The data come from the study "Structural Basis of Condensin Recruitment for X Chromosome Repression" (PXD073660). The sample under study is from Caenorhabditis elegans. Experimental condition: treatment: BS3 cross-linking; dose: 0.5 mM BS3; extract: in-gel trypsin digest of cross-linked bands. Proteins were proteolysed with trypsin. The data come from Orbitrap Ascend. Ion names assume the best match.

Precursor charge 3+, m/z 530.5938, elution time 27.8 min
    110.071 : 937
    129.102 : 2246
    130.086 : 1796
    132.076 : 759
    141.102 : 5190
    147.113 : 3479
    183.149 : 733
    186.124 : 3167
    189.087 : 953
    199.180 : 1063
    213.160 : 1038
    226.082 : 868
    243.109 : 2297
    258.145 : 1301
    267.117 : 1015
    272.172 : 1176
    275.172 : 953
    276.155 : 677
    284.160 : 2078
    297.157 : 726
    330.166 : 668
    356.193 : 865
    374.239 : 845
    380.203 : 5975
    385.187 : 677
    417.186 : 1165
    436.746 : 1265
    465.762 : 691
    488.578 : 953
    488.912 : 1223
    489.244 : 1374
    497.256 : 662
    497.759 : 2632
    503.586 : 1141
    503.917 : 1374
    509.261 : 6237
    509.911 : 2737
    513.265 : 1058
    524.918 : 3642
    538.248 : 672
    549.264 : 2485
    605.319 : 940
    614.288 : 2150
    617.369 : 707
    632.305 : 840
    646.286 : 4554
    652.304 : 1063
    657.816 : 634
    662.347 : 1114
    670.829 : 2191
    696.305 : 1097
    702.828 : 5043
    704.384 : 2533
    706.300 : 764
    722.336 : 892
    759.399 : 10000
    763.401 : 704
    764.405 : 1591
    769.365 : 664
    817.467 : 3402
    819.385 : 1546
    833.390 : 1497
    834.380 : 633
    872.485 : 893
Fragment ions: 147.113 y1 +K; 276.155 y2 +E; 549.264 y4 +C(cam)L; 696.305 y5 +M(ox); 417.186 y6 2+ +H; 538.248 y8 2+ +LE; 646.286 y10 2+ +SE; 702.828 y11 2+ +L; 258.145 b4 2+; 657.816 b10 2+; 722.336 b11 2+ +E; 129.102 y1-H2O; 130.086 y1-NH3; 632.305 y5-CH4SO; 769.365 y6-CH4SO; 385.187 y6-CH4SO 2+; 614.288 y10-CH4SO 2+; 670.829 y11-CH4SO 2+; 141.102 b2-H2O 2+; 509.261 parent-CH4SO 3+; 524.918 parent-NH3 3+; 330.166 internal-LSE; 110.071 imm H
Interpretation: K(cam)LSELEHM(ox)C(cam)LEK
Certainty: 0.60
Close rivals: (cam)-KLSELEHM(ox)C(cam)LEK - 0.25
The site of the modification is ambiguous.
Measured neutral mass: 1588.760 Da